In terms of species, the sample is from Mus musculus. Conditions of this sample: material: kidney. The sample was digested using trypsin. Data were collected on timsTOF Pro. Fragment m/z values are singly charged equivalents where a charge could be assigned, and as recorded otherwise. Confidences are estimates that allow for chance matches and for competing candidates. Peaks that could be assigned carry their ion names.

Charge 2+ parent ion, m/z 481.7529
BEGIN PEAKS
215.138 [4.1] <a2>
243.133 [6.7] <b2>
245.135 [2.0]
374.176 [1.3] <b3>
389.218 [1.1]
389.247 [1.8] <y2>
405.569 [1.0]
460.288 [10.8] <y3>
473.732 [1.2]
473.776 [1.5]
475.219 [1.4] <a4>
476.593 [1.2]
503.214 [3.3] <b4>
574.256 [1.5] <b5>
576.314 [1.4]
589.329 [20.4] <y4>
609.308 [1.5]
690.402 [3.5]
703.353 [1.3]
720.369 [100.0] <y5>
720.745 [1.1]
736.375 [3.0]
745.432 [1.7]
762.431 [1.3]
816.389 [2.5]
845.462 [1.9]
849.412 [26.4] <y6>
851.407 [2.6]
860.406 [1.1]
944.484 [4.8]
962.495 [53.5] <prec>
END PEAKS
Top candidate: LEMEAK[hydroxyisobutyryl]R
Conf.: 0.90
PTMs: hydroxyisobutyrylation on K6
Mass error: +1.0 ppm
Matched intensity: 87%
Bonds covered: 5 of 6
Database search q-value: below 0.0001
Taxon: Mus musculus